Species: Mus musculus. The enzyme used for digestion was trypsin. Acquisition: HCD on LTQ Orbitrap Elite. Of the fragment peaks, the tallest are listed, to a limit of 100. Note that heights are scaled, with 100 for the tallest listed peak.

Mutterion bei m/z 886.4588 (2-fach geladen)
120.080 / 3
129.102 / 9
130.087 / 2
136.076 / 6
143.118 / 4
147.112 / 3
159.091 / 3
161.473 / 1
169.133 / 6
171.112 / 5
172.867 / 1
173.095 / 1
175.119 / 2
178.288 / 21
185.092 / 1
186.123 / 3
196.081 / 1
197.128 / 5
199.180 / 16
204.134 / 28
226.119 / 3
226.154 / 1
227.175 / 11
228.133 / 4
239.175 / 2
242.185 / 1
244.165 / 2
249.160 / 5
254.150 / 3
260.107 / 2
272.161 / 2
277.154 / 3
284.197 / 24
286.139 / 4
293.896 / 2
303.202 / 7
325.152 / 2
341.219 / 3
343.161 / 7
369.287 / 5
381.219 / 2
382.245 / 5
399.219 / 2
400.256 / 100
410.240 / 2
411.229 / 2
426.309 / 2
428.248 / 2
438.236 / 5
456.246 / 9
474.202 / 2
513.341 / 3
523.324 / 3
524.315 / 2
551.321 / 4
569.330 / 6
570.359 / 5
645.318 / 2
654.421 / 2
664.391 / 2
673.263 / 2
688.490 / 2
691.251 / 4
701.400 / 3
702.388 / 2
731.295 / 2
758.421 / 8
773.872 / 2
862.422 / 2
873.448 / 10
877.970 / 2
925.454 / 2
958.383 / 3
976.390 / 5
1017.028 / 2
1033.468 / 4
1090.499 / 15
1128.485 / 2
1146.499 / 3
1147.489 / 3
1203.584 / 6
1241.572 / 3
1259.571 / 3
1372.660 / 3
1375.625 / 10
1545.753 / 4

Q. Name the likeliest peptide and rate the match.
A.
#1 ILGLGDLGC(+57.02)N(+0.98)GMGIPVGK, near certain, 99%

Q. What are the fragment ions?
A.
147.112,y1 +K
204.134,y2 +G
303.202,y3 +V
400.256,y4 +P
513.341,y5 +I
570.359,y6 +G
701.400,y7 +M
758.421,y8 +G
873.448,y9 +N(+0.98)
1090.499,y11 +GC(+57.02)
1203.584,y12 +L
1375.625,y14 +GD
227.175,b2 +IL
284.197,b3 +G
569.330,b6 +LGD
1259.571,b13
1372.660,b14 +I
129.102,y1-18
130.087,y1-17
186.123,y2-18
382.245,y4-18
551.321,b6-18
1241.572,b13-18
199.180,a2
143.118,int(LG-28)
169.133,int(PV-28)
171.112,int(LG)
197.128,int(PV)
228.133,int(GLG)
254.150,int(PVG)
286.139,int(LGD)
341.219,int(LGLG)
343.161,int(GLGD)

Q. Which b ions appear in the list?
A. b2, b3, b6, b13 and b14.

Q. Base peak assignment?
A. m/z 400.256 is identified as y4, representing the last 4 residues (PVGK), charge 1+.

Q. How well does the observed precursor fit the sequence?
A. The theoretical m/z is 886.4577, which gives an error of +1.3 ppm.